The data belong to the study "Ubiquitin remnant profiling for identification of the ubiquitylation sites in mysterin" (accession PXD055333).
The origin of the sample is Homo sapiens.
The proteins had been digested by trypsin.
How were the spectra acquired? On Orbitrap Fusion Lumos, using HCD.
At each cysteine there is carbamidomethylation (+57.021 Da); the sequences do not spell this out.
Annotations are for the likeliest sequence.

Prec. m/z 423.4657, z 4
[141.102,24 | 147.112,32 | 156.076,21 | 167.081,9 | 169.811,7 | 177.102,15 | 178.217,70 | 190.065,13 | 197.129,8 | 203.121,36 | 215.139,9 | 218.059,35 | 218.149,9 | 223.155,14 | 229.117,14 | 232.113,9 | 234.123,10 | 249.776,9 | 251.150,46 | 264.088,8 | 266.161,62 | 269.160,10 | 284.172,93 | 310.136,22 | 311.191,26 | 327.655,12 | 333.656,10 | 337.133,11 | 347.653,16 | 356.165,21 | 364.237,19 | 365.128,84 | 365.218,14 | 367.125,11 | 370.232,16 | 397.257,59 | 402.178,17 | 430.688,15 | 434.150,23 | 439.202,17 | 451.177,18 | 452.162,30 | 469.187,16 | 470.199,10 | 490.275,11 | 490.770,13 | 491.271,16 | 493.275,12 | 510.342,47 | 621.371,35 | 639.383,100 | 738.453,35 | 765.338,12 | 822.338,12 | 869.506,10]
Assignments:
* 147.112 = y1 +K
* 284.172 = y2 +H
* 397.257 = y3 +L
* 510.342 = y4 +I
* 639.383 = y5 +E
* 738.453 = y6 +V
* 218.059 = b2 +CG
* 365.128 = b3 +F
* 452.162 = b4 +S
* 347.653 = b5++ +K[GG]
* 266.161 = y2-H2O
* 621.371 = y5-H2O
* 311.191 = y5-H2O++
* 490.275 = y8-H2O++
* 490.770 = y8-NH3++
* 434.150 = b4-H2O
* 190.065 = a2
* 337.133 = a3
* 223.155 = int. LH-CO
* 229.117 = int. VE
* 251.150 = int. LH
* 364.237 = int. ILH
* 493.275 = int. EILH
* 491.271 = y8-NH3++ isotope
Possible identities: {"CGFSK[GG]QMVEILHK": 0.99}
Modified residues: a diglycine remnant of ubiquitin on K5
Theoretical neutral mass: 1689.8331 Da
Matched intensity: 63%
Bond coverage: 10 of 12
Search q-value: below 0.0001
From protein: Glutaredoxin-3 (GLRX3, O76003)